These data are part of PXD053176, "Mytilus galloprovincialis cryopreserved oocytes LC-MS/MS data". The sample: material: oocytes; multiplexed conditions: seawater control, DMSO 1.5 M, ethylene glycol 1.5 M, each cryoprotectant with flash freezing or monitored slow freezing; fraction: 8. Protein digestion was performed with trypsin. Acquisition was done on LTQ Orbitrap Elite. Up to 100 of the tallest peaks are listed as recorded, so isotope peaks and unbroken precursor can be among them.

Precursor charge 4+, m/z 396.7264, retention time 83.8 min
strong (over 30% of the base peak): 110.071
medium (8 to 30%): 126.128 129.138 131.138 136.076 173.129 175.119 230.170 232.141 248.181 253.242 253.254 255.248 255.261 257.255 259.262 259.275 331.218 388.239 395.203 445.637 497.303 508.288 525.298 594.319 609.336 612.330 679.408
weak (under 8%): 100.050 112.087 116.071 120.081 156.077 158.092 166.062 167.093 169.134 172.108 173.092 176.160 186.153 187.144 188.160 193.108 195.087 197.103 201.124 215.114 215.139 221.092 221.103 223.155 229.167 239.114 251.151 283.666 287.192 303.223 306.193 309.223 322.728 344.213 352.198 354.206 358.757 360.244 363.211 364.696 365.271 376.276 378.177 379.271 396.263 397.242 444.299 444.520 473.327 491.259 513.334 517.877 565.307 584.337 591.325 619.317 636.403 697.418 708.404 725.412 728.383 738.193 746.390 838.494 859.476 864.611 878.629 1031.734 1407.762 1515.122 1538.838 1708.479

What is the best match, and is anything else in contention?
(+229.16)-TGHSLLHTLYGR
Confidence: 90%
Other candidates: n/a

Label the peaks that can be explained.
175.119 is y1, 232.141 is y2, 508.288 is y4, 609.336 is y5, 746.390 is y6, 859.476 is y7, 331.218 is b1, 388.239 is b2, 525.298 is b3, 612.330 is b4, 725.412 is b5, 363.211 is b5++, 838.494 is b6, 158.092 is y1-NH3, 215.114 is y2-NH3, 378.177 is y3-NH3, 491.259 is y4-NH3, 591.325 is y5-H2O, 728.383 is y6-H2O, 364.696 is y6-H2O++, 594.319 is b4-H2O, 354.206 is b5-H2O++, 303.223 is a1, 360.244 is a2, 497.303 is a3, 584.337 is a4, 697.418 is a5, 167.093 is int(GH-CO), 173.129 is int(SL-CO), 187.144 is int(TL-CO), 195.087 is int(GH), 201.124 is int(SL), 215.139 is int(TL), 221.092 is int(YG), 221.103 is int(HT-H2O), 223.155 is int(LH-CO), 239.114 is int(HT), 251.151 is int(LH), 352.198 is int(LHT), 395.203 is int(GHSL), 110.071 is H immonium, 112.087 is R-NH3 immonium, 136.076 is Y immonium, 230.170 is cleaved tag, 126.128 is reporter ion, 129.138 is reporter ion, 131.138 is reporter ion